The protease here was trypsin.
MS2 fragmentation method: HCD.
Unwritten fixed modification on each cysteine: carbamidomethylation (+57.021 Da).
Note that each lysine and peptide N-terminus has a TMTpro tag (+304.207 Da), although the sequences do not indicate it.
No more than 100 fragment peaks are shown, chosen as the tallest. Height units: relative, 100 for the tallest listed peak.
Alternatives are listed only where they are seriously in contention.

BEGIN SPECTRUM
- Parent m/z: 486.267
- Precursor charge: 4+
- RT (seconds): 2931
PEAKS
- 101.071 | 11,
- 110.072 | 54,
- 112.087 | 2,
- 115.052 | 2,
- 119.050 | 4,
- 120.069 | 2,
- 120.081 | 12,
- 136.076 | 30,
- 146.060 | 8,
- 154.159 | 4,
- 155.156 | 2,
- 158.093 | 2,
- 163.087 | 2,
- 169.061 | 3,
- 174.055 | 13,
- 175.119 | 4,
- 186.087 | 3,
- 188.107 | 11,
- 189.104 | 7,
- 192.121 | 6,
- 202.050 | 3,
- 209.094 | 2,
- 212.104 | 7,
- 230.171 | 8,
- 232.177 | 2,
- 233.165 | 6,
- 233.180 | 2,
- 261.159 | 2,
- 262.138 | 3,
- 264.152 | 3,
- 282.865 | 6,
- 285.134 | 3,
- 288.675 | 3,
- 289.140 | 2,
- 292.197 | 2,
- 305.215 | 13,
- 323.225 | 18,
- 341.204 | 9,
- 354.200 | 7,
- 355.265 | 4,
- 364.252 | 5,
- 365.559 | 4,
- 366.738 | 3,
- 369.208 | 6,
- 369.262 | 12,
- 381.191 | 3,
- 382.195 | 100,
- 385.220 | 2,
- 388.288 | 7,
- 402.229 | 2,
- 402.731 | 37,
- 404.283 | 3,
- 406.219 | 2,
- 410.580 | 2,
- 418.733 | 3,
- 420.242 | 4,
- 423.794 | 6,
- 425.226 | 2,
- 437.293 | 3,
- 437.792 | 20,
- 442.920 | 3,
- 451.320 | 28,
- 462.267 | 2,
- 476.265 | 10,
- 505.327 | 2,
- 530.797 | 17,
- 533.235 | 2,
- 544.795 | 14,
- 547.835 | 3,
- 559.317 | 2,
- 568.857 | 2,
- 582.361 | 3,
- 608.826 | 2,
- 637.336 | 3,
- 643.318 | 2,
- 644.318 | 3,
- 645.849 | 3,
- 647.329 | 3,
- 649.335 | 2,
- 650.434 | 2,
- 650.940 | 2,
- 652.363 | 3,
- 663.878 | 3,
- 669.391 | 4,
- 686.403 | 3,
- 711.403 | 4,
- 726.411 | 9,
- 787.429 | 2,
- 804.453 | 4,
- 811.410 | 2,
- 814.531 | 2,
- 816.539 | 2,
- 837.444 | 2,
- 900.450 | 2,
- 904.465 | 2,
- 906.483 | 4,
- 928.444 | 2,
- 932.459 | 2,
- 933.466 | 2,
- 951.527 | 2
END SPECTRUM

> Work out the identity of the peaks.
451.32 (y1 +K); 669.39 (y2 +W(diox)); 726.41 (y3 +G); 420.24 (b1 +D); 288.68 (b2++ +R); 804.45 (b4 +LD); 402.73 (b4++); 951.53 (b5 +F); 476.27 (b5++); 544.80 (b6++ +H); 608.83 (b7++ +Q); 406.22 (b7+++); 637.34 (b8++ +G); 425.23 (b8+++); 652.36 (y2-NH3); 837.44 (y4-NH3); 559.32 (b2-NH3); 787.43 (b4-NH3); 385.22 (int RLD); 101.07 (imm. Q); 110.07 (imm. H); 112.09 (imm. R-NH3); 120.08 (imm. F); 305.22 (whole tag)

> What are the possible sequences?
DRLDFHQGW(diox)K
Match confidence: 90%
Other contenders: none in contention

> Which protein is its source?
Sentrin-specific protease 3 (SENP3, Q9H4L4, Homo sapiens), residues 507 to 516.

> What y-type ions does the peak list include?
y1, y2 and y3.

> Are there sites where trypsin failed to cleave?
1 altogether: after R2.